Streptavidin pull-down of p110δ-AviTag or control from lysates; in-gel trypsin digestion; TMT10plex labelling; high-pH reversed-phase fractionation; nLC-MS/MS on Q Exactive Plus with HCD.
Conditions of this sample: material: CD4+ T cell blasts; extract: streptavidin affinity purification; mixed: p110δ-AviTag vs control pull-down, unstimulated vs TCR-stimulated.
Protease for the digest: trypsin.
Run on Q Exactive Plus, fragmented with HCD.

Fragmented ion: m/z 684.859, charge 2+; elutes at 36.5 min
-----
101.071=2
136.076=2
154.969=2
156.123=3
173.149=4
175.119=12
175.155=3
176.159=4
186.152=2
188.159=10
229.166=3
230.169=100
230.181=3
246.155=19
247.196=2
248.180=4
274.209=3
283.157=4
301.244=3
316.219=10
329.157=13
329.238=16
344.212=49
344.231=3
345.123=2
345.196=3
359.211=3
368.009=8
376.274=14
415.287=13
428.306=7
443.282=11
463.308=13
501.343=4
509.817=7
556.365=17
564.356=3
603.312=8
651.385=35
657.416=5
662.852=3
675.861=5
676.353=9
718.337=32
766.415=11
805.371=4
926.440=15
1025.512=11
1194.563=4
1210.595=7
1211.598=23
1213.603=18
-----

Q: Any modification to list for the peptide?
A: Yes, the peptide bears a TMT 6/10/11-plex tag on the N-terminus, carbamidomethylation on C3 and a TMT 6/10/11-plex tag on K8.

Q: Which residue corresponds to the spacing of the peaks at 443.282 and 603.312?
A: The gap is 160.030, which matches cysteine (C) with carbamidomethylation, residue mass 160.031.

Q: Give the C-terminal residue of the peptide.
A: Lysine (K)

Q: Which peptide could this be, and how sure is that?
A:
1. [TMT6plex]-NVC[Carbamidomethyl]DSTSK[TMT6plex], probability 99%

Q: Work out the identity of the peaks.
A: y1 +K[TMT6plex] 376.274, y2 +S 463.308, y3 +T 564.356, y4 +S 651.385, y5 +D 766.415, y6 +C[Carbamidomethyl] 926.440, y7 +V 1025.512, b1 +[TMT6plex]-N 344.212, b2 +V 443.282, b3 +C[Carbamidomethyl] 603.312, b4 +D 718.337, b5 +S 805.371, a1 316.219, a2 415.287, precursor-18^2 675.861, precursor-17^2 676.353, whole tag 230.169

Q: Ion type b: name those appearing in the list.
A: b1, b2, b3, b4 and b5.

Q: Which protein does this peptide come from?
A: Coiled-coil domain-containing protein R3HCC1L (R3hcc1l, Q8BJM3), residues 368 to 375.

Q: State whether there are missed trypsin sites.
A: No.